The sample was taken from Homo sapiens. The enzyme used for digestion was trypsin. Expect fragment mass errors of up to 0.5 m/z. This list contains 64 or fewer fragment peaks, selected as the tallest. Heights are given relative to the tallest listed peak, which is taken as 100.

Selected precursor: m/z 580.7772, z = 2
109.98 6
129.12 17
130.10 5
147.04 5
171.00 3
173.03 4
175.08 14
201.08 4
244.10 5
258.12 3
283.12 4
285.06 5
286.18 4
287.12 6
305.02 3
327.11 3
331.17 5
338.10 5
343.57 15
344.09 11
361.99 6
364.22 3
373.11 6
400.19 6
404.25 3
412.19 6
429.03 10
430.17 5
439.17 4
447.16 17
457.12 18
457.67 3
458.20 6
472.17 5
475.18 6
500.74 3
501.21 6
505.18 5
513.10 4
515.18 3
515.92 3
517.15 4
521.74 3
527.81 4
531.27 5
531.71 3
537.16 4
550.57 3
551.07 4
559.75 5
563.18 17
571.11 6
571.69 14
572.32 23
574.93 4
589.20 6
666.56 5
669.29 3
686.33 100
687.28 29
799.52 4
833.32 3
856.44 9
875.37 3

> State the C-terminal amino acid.
R, arginine.

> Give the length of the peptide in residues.
11 residues in total.

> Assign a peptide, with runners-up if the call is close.
C[Carbamidomethyl]GSGLPGKNDR
ID confidence: 99%
Lower-ranked matches: none close

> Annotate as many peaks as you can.
175.08 y1
404.25 y3
589.20 y5
686.33 y6
343.57 y6 2+
856.44 y8
429.03 y8 2+
305.02 b3
361.99 b4
475.18 b5
669.29 y6-NH3
287.12 b3-H2O
344.09 b4-H2O
457.12 b5-H2O
447.16 a5
571.69 precursor-H2O 2+
687.28 y6 M+1

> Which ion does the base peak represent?
Ion: y6. m/z: 686.33. Corresponds to the last 6 residues (PGKNDR), charge 1+.

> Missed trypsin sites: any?
1: after K8.